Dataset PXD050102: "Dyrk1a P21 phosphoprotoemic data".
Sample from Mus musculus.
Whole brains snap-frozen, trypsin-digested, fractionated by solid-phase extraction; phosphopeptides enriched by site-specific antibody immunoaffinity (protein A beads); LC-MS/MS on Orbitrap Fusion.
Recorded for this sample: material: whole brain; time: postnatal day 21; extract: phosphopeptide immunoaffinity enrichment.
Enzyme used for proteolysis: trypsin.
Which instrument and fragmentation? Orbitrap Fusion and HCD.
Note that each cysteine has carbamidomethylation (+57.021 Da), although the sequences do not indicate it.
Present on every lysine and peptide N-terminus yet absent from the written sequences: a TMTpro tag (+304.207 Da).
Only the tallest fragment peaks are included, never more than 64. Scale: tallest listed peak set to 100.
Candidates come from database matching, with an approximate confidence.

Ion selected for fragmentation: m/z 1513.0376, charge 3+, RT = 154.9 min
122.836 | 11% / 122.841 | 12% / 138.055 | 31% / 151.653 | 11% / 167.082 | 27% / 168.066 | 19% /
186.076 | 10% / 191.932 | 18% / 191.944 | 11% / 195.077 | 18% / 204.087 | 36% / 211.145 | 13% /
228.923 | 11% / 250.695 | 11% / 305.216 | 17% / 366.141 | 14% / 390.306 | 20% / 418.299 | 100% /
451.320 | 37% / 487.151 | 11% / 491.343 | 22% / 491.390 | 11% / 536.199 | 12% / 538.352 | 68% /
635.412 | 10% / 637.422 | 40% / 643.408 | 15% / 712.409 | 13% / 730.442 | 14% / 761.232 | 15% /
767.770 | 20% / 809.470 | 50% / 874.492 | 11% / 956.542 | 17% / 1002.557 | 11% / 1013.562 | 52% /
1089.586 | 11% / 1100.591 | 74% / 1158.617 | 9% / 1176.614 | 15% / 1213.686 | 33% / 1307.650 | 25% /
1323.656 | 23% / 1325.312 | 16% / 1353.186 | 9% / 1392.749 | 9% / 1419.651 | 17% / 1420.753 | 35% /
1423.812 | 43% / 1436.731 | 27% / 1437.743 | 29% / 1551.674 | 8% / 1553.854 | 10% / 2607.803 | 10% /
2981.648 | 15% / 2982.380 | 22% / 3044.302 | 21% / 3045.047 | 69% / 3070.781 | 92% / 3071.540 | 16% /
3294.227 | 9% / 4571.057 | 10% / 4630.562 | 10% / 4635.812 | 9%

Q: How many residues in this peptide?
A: Peptide length = 36 residues.

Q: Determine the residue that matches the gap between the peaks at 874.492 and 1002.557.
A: Measured gap 128.065 versus residue mass 128.059: a match to glutamine (Q).

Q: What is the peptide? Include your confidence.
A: LPQSGSQSSM(ox)IPS(ph)PPEDDEEEDNDEPLLSGFGDVSK [high, 99%]

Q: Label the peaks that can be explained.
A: 211.15 is internal-IP; 305.22 is tag ion; 390.31 is a1; 418.30 is b1; 451.32 is y1; 538.35 is y2; 637.42 is y3; 643.41 is b3; 712.41 is y11 2+; 730.44 is b4; 809.47 is y5; 874.49 is b6; 956.54 is y6; 1002.56 is b7; 1013.56 is y7; 1089.59 is b8; 1100.59 is y8; 1158.62 is b9-H2O; 1176.61 is b9; 1213.69 is y9; 1323.66 is b10; 1423.81 is y11; 1436.73 is b11; 1437.74 is b11 isotope